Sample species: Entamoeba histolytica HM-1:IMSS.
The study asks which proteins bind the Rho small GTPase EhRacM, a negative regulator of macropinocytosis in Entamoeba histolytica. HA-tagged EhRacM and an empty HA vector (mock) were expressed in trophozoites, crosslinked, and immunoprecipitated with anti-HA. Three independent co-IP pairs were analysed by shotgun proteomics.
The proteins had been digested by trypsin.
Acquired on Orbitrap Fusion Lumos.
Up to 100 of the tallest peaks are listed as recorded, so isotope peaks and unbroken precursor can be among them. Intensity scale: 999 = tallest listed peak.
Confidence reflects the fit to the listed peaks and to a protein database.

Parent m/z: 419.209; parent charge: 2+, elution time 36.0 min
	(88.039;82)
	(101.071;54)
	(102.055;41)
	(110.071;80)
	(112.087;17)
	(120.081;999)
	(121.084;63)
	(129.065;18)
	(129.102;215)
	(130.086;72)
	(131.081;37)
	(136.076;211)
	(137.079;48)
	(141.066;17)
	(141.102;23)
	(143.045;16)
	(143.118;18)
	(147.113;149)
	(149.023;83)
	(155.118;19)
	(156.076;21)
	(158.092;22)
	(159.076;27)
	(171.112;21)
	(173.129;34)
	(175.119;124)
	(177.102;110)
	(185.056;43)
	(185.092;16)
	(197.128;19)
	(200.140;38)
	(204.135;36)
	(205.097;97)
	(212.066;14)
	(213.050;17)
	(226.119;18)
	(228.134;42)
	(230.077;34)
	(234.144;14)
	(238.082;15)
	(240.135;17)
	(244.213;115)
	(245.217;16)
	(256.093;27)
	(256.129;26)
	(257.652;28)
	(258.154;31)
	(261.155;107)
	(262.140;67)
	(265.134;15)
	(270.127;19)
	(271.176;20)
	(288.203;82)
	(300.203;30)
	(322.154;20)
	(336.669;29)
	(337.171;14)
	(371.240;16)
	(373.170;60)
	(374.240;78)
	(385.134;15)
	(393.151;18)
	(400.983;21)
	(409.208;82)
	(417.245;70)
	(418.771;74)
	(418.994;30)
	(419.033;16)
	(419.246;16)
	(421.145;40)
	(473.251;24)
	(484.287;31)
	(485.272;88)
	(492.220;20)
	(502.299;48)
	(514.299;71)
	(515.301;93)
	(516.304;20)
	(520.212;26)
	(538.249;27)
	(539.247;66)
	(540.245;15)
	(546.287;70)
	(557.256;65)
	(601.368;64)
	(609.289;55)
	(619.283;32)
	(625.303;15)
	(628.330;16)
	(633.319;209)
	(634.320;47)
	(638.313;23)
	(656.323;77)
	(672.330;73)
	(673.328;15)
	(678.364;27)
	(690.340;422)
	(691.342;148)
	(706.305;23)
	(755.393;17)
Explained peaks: 102.055 -> immonium E, 112.087 -> immonium R-NH3, 120.081 -> immonium F, 121.084 -> immonium F 13C, 158.092 -> y1-NH3, 175.119 -> y1, 177.102 -> a2, 205.097 -> b2, 265.134 -> y4-NH3++, 271.176 -> y2-NH3, 288.203 -> y2, 336.669 -> y6-H2O++, 337.171 -> y6-H2O++ 13C, 417.245 -> y3, 546.287 -> y4, 633.319 -> y5, 634.320 -> y5 13C, 672.330 -> y6-H2O, 673.328 -> y6-H2O 13C, 690.340 -> y6, 691.342 -> y6 13C
Suggested sequence: FGSEELR - secure
Molecular formula: C36H56N10O13
Calculated mass: 836.4028 Da
Intensity explained: 44%
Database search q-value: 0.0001
Measured neutral mass: 836.403 Da
Probably co-isolated: KEDPSVVQLGGK, 3+, precursor 419.57. Ions: 147.113 -> y1, 204.135 -> y2, 261.155 -> y3, 373.170 -> b3, 374.240 -> y4, 502.299 -> y5, 557.256 -> b5, 601.368 -> y6, 656.323 -> b6, 755.393 -> b7